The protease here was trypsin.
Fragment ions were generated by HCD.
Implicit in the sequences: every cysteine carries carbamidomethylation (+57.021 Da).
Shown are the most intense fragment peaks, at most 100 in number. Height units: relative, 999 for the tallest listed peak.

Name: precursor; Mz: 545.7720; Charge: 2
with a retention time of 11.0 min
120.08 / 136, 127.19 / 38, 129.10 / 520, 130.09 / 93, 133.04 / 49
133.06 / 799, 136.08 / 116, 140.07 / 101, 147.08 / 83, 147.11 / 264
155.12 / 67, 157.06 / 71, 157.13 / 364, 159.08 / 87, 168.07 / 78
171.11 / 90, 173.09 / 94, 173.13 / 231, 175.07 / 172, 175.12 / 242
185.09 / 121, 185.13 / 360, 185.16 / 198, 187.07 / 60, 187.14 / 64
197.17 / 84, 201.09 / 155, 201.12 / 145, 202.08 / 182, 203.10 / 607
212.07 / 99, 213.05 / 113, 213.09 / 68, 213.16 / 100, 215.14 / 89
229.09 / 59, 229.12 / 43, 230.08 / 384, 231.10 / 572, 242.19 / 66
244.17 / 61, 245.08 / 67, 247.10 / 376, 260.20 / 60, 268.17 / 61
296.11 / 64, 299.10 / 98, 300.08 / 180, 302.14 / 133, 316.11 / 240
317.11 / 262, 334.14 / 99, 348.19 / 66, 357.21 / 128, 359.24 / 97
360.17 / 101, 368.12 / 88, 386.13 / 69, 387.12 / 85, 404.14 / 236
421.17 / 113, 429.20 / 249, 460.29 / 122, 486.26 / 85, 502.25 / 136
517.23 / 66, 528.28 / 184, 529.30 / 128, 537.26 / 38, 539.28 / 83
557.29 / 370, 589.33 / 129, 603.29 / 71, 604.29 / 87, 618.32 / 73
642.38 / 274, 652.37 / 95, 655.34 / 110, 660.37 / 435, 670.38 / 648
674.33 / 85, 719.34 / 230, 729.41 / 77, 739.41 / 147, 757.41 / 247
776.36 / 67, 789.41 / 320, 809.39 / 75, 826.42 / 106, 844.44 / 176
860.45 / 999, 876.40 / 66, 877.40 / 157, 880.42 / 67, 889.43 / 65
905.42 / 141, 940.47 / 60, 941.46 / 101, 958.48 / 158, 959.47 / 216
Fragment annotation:
ion	m/z
y1	175.12
a2	203.10
b2-H2O	213.09
b2	231.10
b3	302.14
y3	359.24
y4	460.29
precursor-NH3(2+)	537.26
y5	589.33
y6	660.37
y7	789.41
y8	860.45
Match: TEAEAETLAR, probability 0.99
PTMs: none
Bonds covered: 7 of 9
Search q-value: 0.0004
Measured neutral mass: 1089.529 Da
Order not shown by the fragments: T1-E2, L8-A9